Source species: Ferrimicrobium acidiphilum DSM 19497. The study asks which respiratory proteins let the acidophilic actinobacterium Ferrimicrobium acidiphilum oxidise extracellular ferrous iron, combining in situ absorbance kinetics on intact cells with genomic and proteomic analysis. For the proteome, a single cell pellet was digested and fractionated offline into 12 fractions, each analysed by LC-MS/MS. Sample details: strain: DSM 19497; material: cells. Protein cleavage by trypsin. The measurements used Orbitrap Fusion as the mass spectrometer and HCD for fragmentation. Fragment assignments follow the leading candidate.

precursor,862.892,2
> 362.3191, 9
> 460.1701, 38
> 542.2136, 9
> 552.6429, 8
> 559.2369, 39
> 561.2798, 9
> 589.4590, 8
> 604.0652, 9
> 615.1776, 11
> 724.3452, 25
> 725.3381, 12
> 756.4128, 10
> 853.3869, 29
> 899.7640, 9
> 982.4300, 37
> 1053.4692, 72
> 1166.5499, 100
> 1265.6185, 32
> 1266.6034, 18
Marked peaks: y(4) = 561.2798; y(5) = 724.3452; y(6) = 853.3869; y(7) = 982.4300; y(8) = 1053.4692; y(9) = 1166.5499; y(10) = 1265.6185; b(4) = 460.1701; b(5) = 559.2369; b(5)-NH3 = 542.2136
Candidate: DTDQVIAEEYAWER
Estimated confidence: confident, 99%
Modified residues: none; Calculated monoisotopic mass: 1723.7689 Da; Bonds covered: 7 of 13; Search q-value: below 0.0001; Source protein: Cyclic di-GMP phosphodiesterase Gmr (gmr5, A0A0D8FU03); Organism: Ferrimicrobium acidiphilum